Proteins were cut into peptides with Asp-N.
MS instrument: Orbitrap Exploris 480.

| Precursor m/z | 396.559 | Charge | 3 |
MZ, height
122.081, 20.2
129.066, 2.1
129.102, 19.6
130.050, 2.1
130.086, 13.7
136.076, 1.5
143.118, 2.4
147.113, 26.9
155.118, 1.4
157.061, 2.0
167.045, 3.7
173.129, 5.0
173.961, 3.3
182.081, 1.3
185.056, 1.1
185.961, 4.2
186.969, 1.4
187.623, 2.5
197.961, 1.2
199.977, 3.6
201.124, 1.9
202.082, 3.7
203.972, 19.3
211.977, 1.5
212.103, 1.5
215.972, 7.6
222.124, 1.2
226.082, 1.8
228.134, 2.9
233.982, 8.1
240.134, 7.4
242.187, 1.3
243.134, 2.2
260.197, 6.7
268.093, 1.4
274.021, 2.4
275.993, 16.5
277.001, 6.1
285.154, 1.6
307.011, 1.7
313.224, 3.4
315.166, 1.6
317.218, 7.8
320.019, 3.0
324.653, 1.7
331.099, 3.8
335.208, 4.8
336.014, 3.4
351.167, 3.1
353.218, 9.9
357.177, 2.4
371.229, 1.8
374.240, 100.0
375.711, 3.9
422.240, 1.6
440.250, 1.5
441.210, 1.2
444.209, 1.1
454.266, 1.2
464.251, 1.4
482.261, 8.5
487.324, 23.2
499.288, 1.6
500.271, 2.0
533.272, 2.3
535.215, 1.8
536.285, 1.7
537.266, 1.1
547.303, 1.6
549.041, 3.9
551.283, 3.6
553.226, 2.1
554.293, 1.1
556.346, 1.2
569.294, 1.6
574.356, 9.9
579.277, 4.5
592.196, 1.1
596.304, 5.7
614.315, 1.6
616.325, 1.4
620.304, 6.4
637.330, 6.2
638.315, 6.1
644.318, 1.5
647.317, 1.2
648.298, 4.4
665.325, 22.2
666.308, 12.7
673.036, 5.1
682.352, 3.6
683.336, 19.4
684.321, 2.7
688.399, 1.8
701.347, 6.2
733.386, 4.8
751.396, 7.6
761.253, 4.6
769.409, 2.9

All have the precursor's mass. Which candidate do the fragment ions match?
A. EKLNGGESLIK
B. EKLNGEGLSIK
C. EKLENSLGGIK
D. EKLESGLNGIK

C fits best. Ion types: b and y; matched: 3 for A, 3 for B, 12 for C and 7 for D.

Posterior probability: 99%
Marked peaks: y4 (374.240); y1 (147.113); y5 (487.324); y1-H2O (129.102); b6-H2O (683.336); y1-NH3 (130.086); y6 (574.356); b3-H2O (353.218); b4-H2O (482.261); y3 (317.218); b2-H2O (240.134); y2 (260.197); b6 (701.347); b5-H2O (596.304); int. SL-CO (173.129); int. NS (202.082); int. LGG (228.134); b6-NH3 (684.321); y4^2+ (187.623); int. LEN (357.177); int. LE (243.134); b4 (500.271); int. SL (201.124); b3 (371.229); y7 (688.399); int. NSL (315.166); b5 (614.315); y2-H2O (242.187); y6-H2O (556.346); int. LENS (444.209)